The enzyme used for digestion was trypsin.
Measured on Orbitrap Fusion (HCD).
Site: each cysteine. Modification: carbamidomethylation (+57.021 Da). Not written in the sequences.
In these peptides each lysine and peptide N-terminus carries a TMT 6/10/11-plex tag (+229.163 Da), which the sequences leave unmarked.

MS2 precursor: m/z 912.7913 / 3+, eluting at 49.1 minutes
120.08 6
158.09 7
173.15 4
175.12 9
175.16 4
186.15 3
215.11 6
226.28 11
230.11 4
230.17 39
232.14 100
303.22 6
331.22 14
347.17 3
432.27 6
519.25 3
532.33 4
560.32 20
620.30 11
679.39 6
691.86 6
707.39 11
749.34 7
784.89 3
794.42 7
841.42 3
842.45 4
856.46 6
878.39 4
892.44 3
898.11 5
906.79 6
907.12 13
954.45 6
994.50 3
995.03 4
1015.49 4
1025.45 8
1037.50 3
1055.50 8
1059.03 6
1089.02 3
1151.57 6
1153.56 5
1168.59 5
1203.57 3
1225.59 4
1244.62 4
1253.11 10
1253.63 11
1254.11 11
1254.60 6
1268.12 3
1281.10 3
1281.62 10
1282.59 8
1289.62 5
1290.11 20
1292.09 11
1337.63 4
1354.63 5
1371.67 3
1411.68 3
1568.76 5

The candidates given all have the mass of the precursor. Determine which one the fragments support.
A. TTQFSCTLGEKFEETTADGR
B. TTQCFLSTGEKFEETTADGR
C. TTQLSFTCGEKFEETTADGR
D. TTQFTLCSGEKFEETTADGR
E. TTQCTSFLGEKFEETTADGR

Option A, TTQFSCTLGEKFEETTADGR. b and y ions matched in the spectrum: 30 for A, 24 for B, 24 for C, 26 for D and 26 for E.

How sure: 99%
Peak assignments: 175.12 (y1 +R), 232.14 (y2 +G), 347.17 (y3 +D), 519.25 (y5 +TA), 620.30 (y6 +T), 749.34 (y7 +E), 878.39 (y8 +E), 1025.45 (y9 +F), 691.86 (y10++ +K), 1568.76 (y12 +GE), 784.89 (y12++), 841.42 (y13++ +L), 1015.49 (y16++ +SCT), 1089.02 (y17++ +F), 1203.57 (y19++ +TQ), 331.22 (b1 +T), 432.27 (b2 +T), 560.32 (b3 +Q), 707.39 (b4 +F), 794.42 (b5 +S), 954.45 (b6 +C), 1055.50 (b7 +T), 1168.59 (b8 +L), 1225.59 (b9 +G), 1354.63 (b10 +E), 856.46 (b11++ +K), 994.50 (b13++ +FE), 1059.03 (b14++ +E), 1253.11 (b18++), 1281.62 (b19++ +G), 158.09 (y1-NH3), 215.11 (y2-NH3), 1037.50 (b7-H2O), 1151.57 (b8-NH3), 1337.63 (b10-NH3), 1244.62 (b18-NH3++), 303.22 (a1), 532.33 (a3), 679.39 (a4), 906.79 (precursor-H2O+++), 907.12 (precursor-NH3+++), 230.11 (int(TQ)), 120.08 (Imm-F), 230.17 (intact tag)